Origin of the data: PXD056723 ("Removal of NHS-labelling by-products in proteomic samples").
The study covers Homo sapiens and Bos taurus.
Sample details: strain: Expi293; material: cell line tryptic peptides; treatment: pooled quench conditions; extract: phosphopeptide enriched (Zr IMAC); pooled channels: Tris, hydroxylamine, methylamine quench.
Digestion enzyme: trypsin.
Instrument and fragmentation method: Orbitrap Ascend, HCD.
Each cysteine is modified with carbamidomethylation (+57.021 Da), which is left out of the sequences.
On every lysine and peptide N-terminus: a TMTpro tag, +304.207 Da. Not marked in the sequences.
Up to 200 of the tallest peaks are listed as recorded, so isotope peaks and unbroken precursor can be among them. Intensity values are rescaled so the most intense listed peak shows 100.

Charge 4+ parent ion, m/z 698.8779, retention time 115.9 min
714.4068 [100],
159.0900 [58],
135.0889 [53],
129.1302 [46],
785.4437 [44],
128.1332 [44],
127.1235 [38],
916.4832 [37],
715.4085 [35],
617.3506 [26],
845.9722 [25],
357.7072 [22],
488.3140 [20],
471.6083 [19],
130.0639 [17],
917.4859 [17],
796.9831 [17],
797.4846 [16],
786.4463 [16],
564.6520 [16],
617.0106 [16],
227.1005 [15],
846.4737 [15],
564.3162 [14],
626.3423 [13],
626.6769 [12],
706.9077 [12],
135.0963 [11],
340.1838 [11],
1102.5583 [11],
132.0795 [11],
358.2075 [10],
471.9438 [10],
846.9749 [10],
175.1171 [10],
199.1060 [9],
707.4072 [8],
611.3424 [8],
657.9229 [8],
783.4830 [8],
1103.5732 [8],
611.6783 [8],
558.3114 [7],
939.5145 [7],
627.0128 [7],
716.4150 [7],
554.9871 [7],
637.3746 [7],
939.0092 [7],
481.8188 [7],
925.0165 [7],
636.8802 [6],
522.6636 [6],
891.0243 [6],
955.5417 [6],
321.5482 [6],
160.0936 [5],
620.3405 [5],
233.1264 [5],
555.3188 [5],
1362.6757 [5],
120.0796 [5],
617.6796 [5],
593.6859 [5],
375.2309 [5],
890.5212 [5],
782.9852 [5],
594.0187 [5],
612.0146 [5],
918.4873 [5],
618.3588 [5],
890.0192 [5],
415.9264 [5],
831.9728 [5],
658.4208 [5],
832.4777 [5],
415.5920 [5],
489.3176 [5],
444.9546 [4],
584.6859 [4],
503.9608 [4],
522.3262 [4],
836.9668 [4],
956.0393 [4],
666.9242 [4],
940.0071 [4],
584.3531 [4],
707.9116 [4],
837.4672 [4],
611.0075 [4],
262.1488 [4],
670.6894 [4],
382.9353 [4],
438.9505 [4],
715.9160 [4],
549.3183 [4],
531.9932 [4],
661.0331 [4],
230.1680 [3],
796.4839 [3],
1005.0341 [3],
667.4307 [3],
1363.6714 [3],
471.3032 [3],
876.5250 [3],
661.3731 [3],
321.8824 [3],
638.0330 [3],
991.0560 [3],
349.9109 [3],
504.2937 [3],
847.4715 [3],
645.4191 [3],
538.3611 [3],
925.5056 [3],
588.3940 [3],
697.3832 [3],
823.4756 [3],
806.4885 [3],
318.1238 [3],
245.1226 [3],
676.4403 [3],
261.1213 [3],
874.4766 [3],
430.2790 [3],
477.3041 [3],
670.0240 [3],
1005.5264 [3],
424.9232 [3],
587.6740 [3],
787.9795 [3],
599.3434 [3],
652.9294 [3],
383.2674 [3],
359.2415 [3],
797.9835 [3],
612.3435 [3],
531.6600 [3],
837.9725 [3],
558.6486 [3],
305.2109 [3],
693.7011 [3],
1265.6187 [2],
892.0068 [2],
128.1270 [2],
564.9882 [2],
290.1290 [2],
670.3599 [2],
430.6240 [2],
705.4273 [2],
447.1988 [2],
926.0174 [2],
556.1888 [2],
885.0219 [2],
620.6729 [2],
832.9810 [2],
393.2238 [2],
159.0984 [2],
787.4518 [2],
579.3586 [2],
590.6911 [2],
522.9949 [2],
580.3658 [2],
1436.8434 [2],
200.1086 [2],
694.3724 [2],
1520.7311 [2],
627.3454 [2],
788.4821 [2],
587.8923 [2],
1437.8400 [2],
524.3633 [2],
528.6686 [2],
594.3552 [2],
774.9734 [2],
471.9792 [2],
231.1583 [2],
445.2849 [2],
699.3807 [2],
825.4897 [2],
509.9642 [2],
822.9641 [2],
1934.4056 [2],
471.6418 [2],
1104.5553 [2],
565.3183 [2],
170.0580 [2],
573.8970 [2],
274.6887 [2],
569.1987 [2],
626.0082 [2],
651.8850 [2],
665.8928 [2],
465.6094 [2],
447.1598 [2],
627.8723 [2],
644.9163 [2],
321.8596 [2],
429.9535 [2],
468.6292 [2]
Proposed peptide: RKS[+79.9663]LVGTPYWMAPELISR (high)
PTMs: phosphorylation on S3
Monoisotopic mass: 2791.5105 Da
Precursor error: -10.0 ppm
Explained intensity: 65%
Bond coverage: 13 of 17
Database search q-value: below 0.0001
Neutral mass: 2791.482 Da
Peak identities:
127.1235: reporter
128.1270: reporter
128.1332: reporter
129.1302: reporter
159.0900: immonium W
160.0936: immonium W isotope
175.1171: y1
199.1060: TP internal
200.1086: TP internal isotope
227.1005: PE internal
231.1583: b1++
233.1264: PY-CO internal
245.1226: y2-NH3
261.1213: PY internal
262.1488: y2
290.1290: WM-CO internal
305.2109: whole tag
318.1238: WM internal
340.1838: PEL internal
357.7072: y6++
358.2075: y6++ isotope
375.2309: y3
393.2238: y7++
424.9232: b5+++
447.1988: PYW internal
481.8188: b3-H3PO4++
488.3140: y4
489.3176: y4 isotope
509.9642: b8+++
538.3611: b4-H3PO4++
564.3162: b9+++
564.6520: b9+++ isotope
564.9882: b9+++ 2nd isotope
565.3183: b9+++ 3rd isotope
587.8923: b5-H3PO4++
599.3434: y5-H2O
617.3506: y5
618.3588: y5 isotope
626.3423: b10+++
626.6769: b10+++ isotope
627.0128: b10+++ 2nd isotope
627.3454: b10+++ 3rd isotope
627.8723: b5-H2O++
636.8802: b5++
666.9242: b7-H3PO4++
667.4307: b7-H3PO4++ isotope
670.0240: b11+++
670.3599: b11+++ isotope
670.6894: b11+++ 2nd isotope
693.7011: b12+++
694.3724: p-H2O++++
706.9077: b7-H2O++
707.4072: b7-H2O++ isotope
707.9116: b7-H2O++ 2nd isotope
714.4068: y6
715.4085: y6 isotope
716.4150: y6 2nd isotope
785.4437: y7
786.4463: y7 isotope
787.4518: y7 2nd isotope
796.9831: b9-H3PO4++
797.4846: b9-H3PO4++ isotope
797.9835: b9-H3PO4++ 2nd isotope
836.9668: b9-H2O++
837.4672: b9-H2O++ isotope
837.9725: b9-H2O++ 2nd isotope
845.9722: b9++
846.4737: b9++ isotope
846.9749: b9++ 2nd isotope
847.4715: b9++ 3rd isotope
890.0192: b10-H3PO4++
890.5212: b10-H3PO4++ isotope
891.0243: b10-H3PO4++ 2nd isotope
916.4832: y8
917.4859: y8 isotope
918.4873: y8 2nd isotope
939.0092: b10++
939.5145: b10++ isotope
955.5417: b11-H3PO4++
956.0393: b11-H3PO4++ isotope
991.0560: b12-H3PO4++
1102.5583: y9
1265.6187: y10
1362.6757: y11
1363.6714: y11 isotope
1520.7311: y13